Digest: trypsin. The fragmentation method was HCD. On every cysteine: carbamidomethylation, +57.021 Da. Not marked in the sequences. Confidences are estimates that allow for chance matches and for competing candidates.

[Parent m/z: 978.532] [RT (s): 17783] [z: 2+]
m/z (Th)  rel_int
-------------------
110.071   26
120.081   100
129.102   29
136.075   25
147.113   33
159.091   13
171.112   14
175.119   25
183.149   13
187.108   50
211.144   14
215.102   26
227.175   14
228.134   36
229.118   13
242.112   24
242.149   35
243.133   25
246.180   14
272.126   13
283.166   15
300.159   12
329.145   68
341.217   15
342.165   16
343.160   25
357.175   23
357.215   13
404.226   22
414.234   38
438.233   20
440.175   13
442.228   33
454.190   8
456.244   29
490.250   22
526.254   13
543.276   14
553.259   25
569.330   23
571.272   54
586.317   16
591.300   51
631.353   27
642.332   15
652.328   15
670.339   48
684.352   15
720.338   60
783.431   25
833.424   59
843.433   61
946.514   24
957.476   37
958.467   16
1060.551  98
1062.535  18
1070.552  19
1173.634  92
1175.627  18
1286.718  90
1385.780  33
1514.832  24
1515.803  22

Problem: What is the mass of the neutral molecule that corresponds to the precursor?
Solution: Multiplying (m/z − 1.00728) by 2 gives a neutral mass of 1955.049 Da.

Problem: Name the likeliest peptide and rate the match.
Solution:
* DVGGLEVLINLLETDEVK	firm, 99%

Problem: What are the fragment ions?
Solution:
147.11	y1
246.18	y2
490.25	y4
591.30	y5
720.34	y6
833.42	y7
946.51	y8
1060.55	y9
1173.63	y10
1286.72	y11
1385.78	y12
1514.83	y13
215.10	b2
272.13	b3
329.15	b4
442.23	b5
571.27	b6
670.34	b7
783.43	b8
129.10	y1-H2O
357.22	y3-H2O
553.26	b6-H2O
652.33	b7-H2O
187.11	a2
414.23	a5
543.28	a6
171.11	internal GL
227.18	internal LI
228.13	internal IN
229.12	internal EV
243.13	internal LE
341.22	internal LIN
357.18	internal GGLE

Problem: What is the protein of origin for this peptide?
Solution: Outer dynein arm-docking complex subunit 2 (ODAD2, Q5T2S8), residues 492 to 509.

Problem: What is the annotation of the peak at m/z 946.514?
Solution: That's y8 at m/z 946.514, in other words the last 8 residues (LLETDEVK), charge 1+.

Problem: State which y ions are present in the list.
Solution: y1, y2, y4, y5, y6, y7, y8, y9, y10, y11, y12 and y13.